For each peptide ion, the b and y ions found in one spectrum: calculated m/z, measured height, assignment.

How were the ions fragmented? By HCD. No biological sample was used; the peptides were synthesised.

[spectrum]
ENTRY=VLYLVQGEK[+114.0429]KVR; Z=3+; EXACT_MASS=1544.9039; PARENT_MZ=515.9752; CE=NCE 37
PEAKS
1170.695/9 = y9
1057.611/56 = y8
958.543/80 = y7
830.484/100 = y6
773.456/11 = b7
723.925/5 = y11^2+
716.434/2 = b6
667.383/29 = y10^2+
644.420/19 = y4
585.851/27 = y9^2+
529.309/43 = y8^2+
489.307/2 = b4
479.775/16 = y7^2+
415.746/10 = y6^2+
402.282/10 = y3
387.235/2 = y5^2+
376.223/12 = b3
322.714/3 = y4^2+
274.187/11 = y2
213.160/34 = b2
175.119/15 = y1

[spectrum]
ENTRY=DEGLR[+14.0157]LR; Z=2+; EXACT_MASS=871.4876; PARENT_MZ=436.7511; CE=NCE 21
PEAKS
698.383/4 = b6
585.299/1 = b5
379.238/100 = y6^2+
314.716/27 = y5^2+
245.077/3 = b2
175.119/5 = y1

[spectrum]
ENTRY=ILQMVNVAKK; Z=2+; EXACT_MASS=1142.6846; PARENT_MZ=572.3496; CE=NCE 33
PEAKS
1030.608/18 = y9
917.524/100 = y8
869.491/26 = b8
789.465/94 = y7
658.425/44 = y6
585.343/3 = b5
559.356/29 = y5
515.807/50 = y9^2+
486.274/9 = b4
459.265/41 = y8^2+
445.313/6 = y4
355.234/35 = b3
346.245/21 = y3
275.208/15 = y2
227.175/50 = b2
147.113/71 = y1

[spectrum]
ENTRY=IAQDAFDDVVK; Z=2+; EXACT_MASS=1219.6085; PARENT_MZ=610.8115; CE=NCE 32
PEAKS
1107.532/48 = y10
1036.495/32 = y9
908.436/100 = y8
876.373/1 = b8
793.409/57 = y7
722.372/61 = y6
575.304/58 = y5
554.269/2 = y10^2+
518.751/10 = y9^2+
499.251/2 = b5
460.277/38 = y4
428.214/10 = b4
397.208/4 = y7^2+
361.690/6 = y6^2+
345.250/22 = y3
313.187/16 = b3
246.181/33 = y2
185.128/66 = b2
147.113/33 = y1

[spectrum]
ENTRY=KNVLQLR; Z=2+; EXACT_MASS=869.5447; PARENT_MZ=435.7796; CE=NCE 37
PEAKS
742.457/100 = y6
628.414/50 = y5
529.346/47 = y4
416.262/19 = y3
342.214/3 = b3
288.203/10 = y2
243.145/5 = b2
175.119/34 = y1

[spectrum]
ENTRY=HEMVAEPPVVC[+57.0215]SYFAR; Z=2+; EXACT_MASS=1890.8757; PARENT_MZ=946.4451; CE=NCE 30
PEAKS
1625.781/13 = y14
1494.741/9 = y13
1395.673/26 = y12
1324.635/14 = y11
1195.593/100 = y10
1098.540/10 = y9
803.350/2 = y6
697.297/29 = b6
598.300/4 = y10^2+
568.255/12 = b5
497.218/20 = b4
398.149/19 = b3
267.109/40 = b2

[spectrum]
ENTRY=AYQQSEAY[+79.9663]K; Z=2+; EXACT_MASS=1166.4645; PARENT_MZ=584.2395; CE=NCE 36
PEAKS
1096.435/1 = y8
933.371/2 = y7
805.313/6 = y6
677.254/100 = y5
590.222/17 = y4
548.721/1 = y8^2+
491.225/2 = b4
467.189/2 = y7^2+
461.180/81 = y3
403.160/2 = y6^2+
390.142/73 = y2
363.166/12 = b3
339.131/1 = y5^2+
235.108/31 = b2
147.113/11 = y1

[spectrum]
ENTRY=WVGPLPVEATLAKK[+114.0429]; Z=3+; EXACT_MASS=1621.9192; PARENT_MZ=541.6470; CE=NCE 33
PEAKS
1183.704/3 = y10
1070.620/52 = y9
1050.562/2 = b10
973.568/14 = y8
949.514/6 = b9
878.477/16 = b8
874.499/56 = y7
749.434/24 = b7
745.457/56 = y6
718.927/3 = y13^2+
674.420/69 = y5
669.393/11 = y12^2+
650.366/21 = b6
640.882/7 = y11^2+
592.356/4 = y10^2+
573.372/60 = y4
553.313/95 = b5
535.814/66 = y9^2+
460.288/100 = y3
440.229/7 = b4
389.251/59 = y2
373.232/1 = y6^2+
343.176/8 = b3
337.713/6 = y5^2+
287.190/2 = y4^2+
286.155/34 = b2
261.156/41 = y1

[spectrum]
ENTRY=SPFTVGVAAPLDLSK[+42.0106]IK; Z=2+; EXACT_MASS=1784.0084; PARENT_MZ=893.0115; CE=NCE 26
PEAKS
1600.931/3 = y15
1453.862/12 = y14
1352.815/21 = y13
1268.688/1 = b13
1253.746/100 = y12
1196.725/20 = y11
1155.604/1 = b12
1097.656/90 = y10
1026.619/58 = y9
955.582/80 = y8
858.529/1 = y7
849.495/2 = y16^2+
830.441/19 = b9
800.969/1 = y15^2+
759.404/17 = b8
745.445/4 = y6
727.435/1 = y14^2+
688.366/23 = b7
630.419/9 = y5
589.298/16 = b6
532.277/17 = b5
517.334/6 = y4
433.208/24 = b4
430.302/4 = y3
332.160/12 = b3
260.197/3 = y2
185.092/7 = b2
147.113/2 = y1

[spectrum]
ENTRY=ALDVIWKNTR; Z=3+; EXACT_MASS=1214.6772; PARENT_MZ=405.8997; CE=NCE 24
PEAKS
817.468/10 = y6
704.384/28 = y5
572.827/33 = y9^2+
518.305/15 = y4
516.285/100 = y8^2+
458.772/15 = y7^2+
409.238/22 = y6^2+
390.210/8 = y3
352.696/9 = y5^2+
300.155/2 = b3
185.128/10 = b2